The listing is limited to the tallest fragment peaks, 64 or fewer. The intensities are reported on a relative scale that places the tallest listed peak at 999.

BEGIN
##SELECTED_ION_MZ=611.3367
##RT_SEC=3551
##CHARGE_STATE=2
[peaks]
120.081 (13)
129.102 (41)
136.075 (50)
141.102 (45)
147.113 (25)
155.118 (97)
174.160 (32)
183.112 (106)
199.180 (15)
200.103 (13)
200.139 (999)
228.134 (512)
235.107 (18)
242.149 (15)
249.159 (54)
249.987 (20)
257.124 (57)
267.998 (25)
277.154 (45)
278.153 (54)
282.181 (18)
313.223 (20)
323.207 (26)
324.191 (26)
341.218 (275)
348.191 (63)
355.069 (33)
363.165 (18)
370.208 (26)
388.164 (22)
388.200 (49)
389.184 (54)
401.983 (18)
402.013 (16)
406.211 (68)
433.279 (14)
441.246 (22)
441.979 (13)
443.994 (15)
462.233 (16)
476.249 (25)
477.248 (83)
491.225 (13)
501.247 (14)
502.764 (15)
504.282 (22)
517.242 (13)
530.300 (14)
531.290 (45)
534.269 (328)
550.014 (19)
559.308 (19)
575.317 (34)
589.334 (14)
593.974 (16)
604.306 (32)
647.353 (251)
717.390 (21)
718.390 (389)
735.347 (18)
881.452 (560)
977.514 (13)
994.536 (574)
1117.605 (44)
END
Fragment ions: a2 200.139; y9 994.536; y8 881.452; b2 228.134; y7 718.390; y5 534.269; b3 341.218; y6 647.353; y4 477.248; y3 406.211; int LYA 348.191; int GAQ 257.124; y2 278.153; int LY-CO 249.159; y3-NH3 389.184; imm. Y 136.075; y3-H2O 388.200; int LY 277.154; y1-H2O 129.102; b5 575.317; int IGAQ 370.208; b3-NH3 324.191; b3-H2O 323.207; y1 147.113; int GAQM 388.164; b4 504.282; a3 313.223; int YA 235.107; int AIG 242.149; y5-NH3 517.242; y9-NH3 977.514; int AQ 200.103
Candidate: NILYAIGAQMK 0.99
Modified residues: none
Molecular formula: C55H92N14O15S
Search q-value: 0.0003
Protein match: Secreted aspartic protease 5 (SAP5, P43094)
Residues: 309-319
Taxon: Candida albicans

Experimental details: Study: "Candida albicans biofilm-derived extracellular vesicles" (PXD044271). The analysed material came from Candida albicans. Biofilm EVs (20 µg protein) lysed in SDS with sonication, TCA precipitated, SP3 bead cleanup, DTT/IAA, Trypsin/Lys-C digestion; nanoLC (PepMap C18) coupled to Q Exactive, data-dependent MS/MS, Mascot search against Swiss-Prot Fungi. Recorded for this sample: strain: SC5314; material: biofilm-derived extracellular vesicles; medium: RPMI 1640 with HEPES; time: 48 h biofilm growth. Enzymatic digestion was performed using trypsin. Instrument: Q Exactive HF.